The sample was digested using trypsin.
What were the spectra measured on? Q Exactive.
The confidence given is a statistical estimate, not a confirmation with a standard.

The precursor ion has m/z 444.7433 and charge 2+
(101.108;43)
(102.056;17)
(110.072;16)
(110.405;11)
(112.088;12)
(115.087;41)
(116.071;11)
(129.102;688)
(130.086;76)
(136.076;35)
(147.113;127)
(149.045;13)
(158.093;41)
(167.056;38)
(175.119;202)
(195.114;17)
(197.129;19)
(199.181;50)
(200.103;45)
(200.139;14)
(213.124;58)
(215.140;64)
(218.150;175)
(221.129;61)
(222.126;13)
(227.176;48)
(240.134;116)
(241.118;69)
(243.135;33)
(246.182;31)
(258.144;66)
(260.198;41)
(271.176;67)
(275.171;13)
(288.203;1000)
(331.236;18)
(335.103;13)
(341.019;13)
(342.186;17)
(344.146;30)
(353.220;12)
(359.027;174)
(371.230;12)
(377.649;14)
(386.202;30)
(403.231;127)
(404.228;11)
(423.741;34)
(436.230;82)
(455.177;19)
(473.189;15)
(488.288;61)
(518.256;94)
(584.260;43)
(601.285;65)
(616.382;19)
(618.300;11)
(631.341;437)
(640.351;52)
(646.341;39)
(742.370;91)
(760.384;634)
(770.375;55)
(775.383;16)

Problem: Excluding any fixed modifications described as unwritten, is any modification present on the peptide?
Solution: No.

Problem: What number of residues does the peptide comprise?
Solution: 7 residues in total.

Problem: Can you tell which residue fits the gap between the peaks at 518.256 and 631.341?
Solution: It works out to 113.085, which fits leucine or isoleucine (L/I) (residue mass 113.084).

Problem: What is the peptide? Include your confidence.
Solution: KELDDLR [0.98]

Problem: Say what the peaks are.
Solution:
101.108: a1+
102.056: immonium E
112.088: immonium R-NH3
158.093: y1-NH3+
175.119: y1+
215.140: int EL-CO
240.134: b2-H2O+
241.118: b2-NH3+
243.135: int EL
258.144: b2+
271.176: y2-NH3+
288.203: y2+
344.146: int LDD
353.220: b3-H2O+
371.230: b3+
386.202: y3-NH3+
403.231: y3+
436.230: p-NH3++
473.189: int ELDD
518.256: y4+
584.260: b5-NH3+
601.285: b5+
631.341: y5+
742.370: y6-H2O+
760.384: y6+

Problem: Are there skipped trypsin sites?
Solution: The count is 1, after K1.

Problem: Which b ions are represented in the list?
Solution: b2, b3 and b5.

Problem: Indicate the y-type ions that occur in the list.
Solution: y1, y2, y3, y4, y5 and y6.

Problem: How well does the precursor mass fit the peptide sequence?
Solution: +0.9 ppm, based on a calculated m/z of 444.7429.